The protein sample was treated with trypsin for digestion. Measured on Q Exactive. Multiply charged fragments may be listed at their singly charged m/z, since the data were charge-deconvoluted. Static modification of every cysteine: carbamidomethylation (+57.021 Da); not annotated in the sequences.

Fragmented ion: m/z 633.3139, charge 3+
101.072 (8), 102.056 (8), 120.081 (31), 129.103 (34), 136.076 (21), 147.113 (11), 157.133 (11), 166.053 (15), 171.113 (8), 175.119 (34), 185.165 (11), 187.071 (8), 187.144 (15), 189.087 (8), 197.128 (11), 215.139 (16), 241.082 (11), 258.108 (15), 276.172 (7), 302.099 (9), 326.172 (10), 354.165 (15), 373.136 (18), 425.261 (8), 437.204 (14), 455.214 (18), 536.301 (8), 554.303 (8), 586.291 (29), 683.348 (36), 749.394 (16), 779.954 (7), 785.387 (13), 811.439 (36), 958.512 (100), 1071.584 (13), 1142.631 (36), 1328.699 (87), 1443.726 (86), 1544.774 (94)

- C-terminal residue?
  R = arginine.

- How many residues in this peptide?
  Peptide length = 16 residues.

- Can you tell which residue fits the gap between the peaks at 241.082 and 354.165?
  That is a gap of 113.083, so it matches leucine or isoleucine (L/I) (residue mass 113.084).

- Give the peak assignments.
    958.512 y(7)+
  1544.774 y(13)+
  1328.699 y(11)+
  1443.726 y(12)+
  1142.631 y(9)+
  683.348 y(5)+
  811.439 y(6)+
  175.119 y(1)+
  120.081 immonium F
  455.214 b(4)+
  373.136 int. DGEA
  215.139 int. LT
  354.165 b(3)+
  187.144 int. LT-CO
  258.108 int. GEA
  437.204 b(4)-H2O+
  1071.584 y(8)+
  197.128 int. LT-H2O
  241.082 b(2)+
  326.172 a(3)+
  302.099 int. DGE
  554.303 y(4)+
  187.071 int. GE
  102.056 immonium E
  425.261 y(3)+
  536.301 y(8)++
  101.072 immonium Q
  276.172 int. FK

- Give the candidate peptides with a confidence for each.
  (-17.03)-QELTDGEAIFKEEIHR (confident)

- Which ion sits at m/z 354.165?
  What appears at m/z 354.165 is b(3)+, namely the first 3 residues (QEL), charge 1+.